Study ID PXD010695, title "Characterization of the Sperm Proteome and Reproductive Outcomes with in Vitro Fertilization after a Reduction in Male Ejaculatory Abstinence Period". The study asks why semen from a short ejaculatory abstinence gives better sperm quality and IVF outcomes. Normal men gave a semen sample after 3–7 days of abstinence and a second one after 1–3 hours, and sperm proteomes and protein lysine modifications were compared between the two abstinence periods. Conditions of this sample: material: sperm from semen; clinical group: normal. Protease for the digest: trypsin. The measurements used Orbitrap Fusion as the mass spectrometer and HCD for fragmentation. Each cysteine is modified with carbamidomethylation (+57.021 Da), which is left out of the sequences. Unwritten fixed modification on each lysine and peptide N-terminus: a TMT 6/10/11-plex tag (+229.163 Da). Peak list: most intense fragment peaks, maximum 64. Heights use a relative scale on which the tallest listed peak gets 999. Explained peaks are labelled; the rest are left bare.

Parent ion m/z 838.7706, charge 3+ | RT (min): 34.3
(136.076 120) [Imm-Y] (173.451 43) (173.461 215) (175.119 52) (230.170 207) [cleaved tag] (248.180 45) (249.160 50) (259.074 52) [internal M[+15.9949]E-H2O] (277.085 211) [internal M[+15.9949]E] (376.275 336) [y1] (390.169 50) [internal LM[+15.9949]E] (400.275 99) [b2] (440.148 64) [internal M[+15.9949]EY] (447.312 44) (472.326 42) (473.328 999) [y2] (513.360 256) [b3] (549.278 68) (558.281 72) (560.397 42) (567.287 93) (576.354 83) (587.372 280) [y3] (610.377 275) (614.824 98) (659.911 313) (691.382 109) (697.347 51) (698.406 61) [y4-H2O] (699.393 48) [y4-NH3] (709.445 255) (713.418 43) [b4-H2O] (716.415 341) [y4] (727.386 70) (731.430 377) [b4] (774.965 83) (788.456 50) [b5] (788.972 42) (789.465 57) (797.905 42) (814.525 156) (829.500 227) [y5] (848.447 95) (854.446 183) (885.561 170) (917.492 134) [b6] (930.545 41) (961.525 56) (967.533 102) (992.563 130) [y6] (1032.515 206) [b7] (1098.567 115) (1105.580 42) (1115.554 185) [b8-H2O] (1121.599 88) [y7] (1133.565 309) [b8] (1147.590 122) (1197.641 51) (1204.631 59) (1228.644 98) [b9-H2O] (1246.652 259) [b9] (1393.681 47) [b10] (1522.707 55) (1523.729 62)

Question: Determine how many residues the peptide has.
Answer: 17 residues long.

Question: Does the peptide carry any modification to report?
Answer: Yes, it bears dioxidation on W4 and oxidation on M10.

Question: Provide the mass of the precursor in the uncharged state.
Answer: 2513.290 Da [(m/z − 1.00728) × 3].

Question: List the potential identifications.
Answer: GIIW[+31.9898]GEDTLM[+15.9949]EYLENPK
Confidence in the match: probable

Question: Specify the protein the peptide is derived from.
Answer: Cytochrome c (CYCS, P99999), residues 57 to 73.

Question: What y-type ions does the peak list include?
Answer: y1, y2, y3, y4, y5, y6 and y7.

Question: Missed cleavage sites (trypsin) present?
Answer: No, none.

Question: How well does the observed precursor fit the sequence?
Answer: The error is +5.3 ppm, given a calculated m/z of 838.7661.